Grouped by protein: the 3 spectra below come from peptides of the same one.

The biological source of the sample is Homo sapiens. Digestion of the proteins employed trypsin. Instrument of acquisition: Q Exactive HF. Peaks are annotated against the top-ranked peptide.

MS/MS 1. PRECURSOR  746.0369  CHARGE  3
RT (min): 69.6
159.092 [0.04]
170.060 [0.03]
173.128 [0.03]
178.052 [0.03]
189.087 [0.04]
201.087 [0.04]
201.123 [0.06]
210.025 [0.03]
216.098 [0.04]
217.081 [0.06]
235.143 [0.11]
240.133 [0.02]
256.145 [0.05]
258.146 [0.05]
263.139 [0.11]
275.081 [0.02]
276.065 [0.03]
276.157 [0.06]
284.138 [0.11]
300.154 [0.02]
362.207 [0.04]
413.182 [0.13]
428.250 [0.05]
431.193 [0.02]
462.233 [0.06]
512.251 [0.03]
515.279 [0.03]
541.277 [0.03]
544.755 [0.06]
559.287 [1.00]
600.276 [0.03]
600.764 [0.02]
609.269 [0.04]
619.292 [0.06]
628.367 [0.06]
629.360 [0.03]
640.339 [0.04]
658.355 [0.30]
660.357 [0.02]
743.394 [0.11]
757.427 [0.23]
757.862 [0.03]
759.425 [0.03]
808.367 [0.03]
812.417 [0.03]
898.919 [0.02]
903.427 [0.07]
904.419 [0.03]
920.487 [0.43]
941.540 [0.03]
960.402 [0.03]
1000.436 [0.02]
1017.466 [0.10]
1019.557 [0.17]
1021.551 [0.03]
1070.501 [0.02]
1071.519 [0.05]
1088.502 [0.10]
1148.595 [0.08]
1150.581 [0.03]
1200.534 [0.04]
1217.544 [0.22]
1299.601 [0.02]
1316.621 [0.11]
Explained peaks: 276.157 is y2 +EK, 462.233 is y3 +W, 559.287 is y4 +P, 658.355 is y5 +V, 757.427 is y6 +V, 920.487 is y7 +Y, 1019.557 is y8 +V, 1148.595 is y9 +E, 428.250 is b4, 515.279 is b5 +S, 258.146 is b5++, 628.367 is b6 +L, 743.394 is b7 +D, 903.427 is b8 +C[Carbamidomethyl], 1017.466 is b9 +N, 1088.502 is b10 +A, 544.755 is b10++, 1217.544 is b11 +E, 609.269 is b11++, 1316.621 is b12 +V, 541.277 is y4-H2O, 640.339 is y5-H2O, 1000.436 is b9-NH3, 1070.501 is b10-H2O, 600.276 is b11-H2O++, 600.764 is b11-NH3++, 1299.601 is b12-NH3, 173.128 is SL-CO internal, 189.087 is Q[Deamidated]S-CO internal, 201.087 is AE internal, 201.123 is SL internal, 217.081 is Q[Deamidated]S internal, 235.143 is VY-CO internal, 256.145 is PW-CO internal, 263.139 is VY internal, 275.081 is C[Carbamidomethyl]N internal, 276.065 is DC[Carbamidomethyl] internal, 284.138 is PW internal, 300.154 is LGQ[Deamidated] internal, 362.207 is VYV internal, 413.182 is PWE internal, 512.251 is VPWE internal, 159.092 is W immonium
Best hit: KLGQ[Deamidated]SLDC[Carbamidomethyl]NAEVYVVPWEK
Reliability: highly likely

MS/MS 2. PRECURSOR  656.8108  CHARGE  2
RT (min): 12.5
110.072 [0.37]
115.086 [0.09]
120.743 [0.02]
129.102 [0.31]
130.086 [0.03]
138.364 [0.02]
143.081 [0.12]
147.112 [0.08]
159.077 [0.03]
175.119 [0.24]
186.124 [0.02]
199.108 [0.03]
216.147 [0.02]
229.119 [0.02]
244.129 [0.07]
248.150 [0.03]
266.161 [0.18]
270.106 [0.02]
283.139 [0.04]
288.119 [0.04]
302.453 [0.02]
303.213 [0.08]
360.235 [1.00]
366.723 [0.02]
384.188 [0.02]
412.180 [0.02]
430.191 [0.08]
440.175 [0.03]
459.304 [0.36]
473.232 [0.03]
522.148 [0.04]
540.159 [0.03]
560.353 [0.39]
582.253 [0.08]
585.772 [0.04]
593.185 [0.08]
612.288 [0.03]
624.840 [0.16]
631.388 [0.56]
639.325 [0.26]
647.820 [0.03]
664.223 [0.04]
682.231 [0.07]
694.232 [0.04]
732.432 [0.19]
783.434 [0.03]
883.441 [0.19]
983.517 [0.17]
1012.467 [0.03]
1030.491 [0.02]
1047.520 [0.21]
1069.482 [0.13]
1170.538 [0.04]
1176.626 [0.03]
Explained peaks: 175.119 is y1 +R, 303.213 is y2 +K, 360.235 is y3 +G, 459.304 is y4 +V, 560.353 is y5 +T, 631.388 is y6 +A, 732.432 is y7 +T, 366.723 is y7++, 883.441 is y8 +C[Trioxidation], 1012.467 is y9 +E, 1069.482 is y10 +G, 1170.538 is y11 +T, 585.772 is y11++, 143.081 is b2 +AA, 244.129 is b3 +T, 430.191 is b5 +GE, 682.231 is b7 +C[Trioxidation]T, 612.288 is y12-H2O++, 283.139 is b4-H2O, 412.180 is b5-H2O, 664.223 is b7-H2O, 115.086 is a2, 159.077 is TG internal, 186.124 is GK internal, 270.106 is TGE-H2O internal, 288.119 is TGE internal
Best hit: AATGEC[Trioxidation]TATVGKR
Reliability: highly likely

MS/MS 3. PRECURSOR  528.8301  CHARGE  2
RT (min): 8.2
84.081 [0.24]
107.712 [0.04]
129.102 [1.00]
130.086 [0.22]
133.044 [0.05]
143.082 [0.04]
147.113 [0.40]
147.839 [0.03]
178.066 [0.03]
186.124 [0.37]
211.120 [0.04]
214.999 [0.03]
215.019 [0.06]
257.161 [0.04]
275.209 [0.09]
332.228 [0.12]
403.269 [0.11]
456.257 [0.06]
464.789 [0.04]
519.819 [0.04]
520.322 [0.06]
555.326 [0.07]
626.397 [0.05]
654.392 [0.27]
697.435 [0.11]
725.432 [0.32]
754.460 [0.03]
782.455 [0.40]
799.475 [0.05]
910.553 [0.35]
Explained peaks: 147.113 is y1 +K, 275.209 is y2 +K, 332.228 is y3 +G, 403.269 is y4 +A, 456.257 is b4, 555.326 is b5 +V, 654.392 is b6 +V, 725.432 is b7 +A, 782.455 is b8 +G, 910.553 is b9 +K, 129.102 is y1-H2O, 130.086 is y1-NH3, 211.120 is b2-NH3, 626.397 is a6, 697.435 is a7, 754.460 is a8, 519.819 is precursor-H2O++, 520.322 is precursor-NH3++, 186.124 is GK internal, 257.161 is AGK internal, 84.081 is K-NH3 immonium
Best hit: ARVQ[Deamidated]VVAGKK
Reliability: highly likely

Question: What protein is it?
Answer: Kininogen-1 (KNG1, P01042).

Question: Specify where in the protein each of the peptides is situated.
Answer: AATGECTATVGKR (102-114), ARVQVVAGKK (307-316), KLGQSLDCNAEVYVVPWEK (344-362).

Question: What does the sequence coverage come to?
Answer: 42/644 residues (7%).